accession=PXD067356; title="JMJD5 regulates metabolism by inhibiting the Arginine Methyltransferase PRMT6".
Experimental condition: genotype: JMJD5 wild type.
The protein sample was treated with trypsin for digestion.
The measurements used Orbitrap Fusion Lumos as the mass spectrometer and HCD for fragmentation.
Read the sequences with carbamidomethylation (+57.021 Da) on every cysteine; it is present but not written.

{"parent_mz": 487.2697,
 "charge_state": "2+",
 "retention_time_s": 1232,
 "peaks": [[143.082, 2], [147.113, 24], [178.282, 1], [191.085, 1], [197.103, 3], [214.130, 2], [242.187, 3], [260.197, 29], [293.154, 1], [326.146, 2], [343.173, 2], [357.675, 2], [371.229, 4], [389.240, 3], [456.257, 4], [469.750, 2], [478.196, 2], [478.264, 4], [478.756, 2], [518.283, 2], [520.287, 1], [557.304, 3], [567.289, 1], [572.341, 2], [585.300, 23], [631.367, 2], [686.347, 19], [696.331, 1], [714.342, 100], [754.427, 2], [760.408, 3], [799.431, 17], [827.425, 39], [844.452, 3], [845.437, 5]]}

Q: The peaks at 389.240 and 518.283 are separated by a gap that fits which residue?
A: The separation is 129.043, consistent with glutamate (E) at residue mass 129.043.

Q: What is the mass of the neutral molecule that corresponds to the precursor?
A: 972.525 Da, from (m/z − 1.00728) × 2.

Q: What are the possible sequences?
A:
  GRELEELK: secure

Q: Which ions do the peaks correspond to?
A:
* 147.113 = y1+
* 260.197 = y2+
* 389.240 = y3+
* 518.283 = y4+
* 631.367 = y5+
* 760.408 = y6+
* 214.130 = b2+
* 343.173 = b3+
* 456.257 = b4+
* 585.300 = b5+
* 293.154 = b5++
* 714.342 = b6+
* 357.675 = b6++
* 827.425 = b7+
* 242.187 = y2-H2O+
* 371.229 = y3-H2O+
* 197.103 = b2-NH3+
* 326.146 = b3-NH3+
* 567.289 = b5-H2O+
* 696.331 = b6-H2O+
* 557.304 = a5+
* 686.347 = a6+
* 799.431 = a7+
* 478.264 = p-H2O++
* 478.756 = p-NH3++

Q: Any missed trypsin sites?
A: Total missed: 1 (after R2).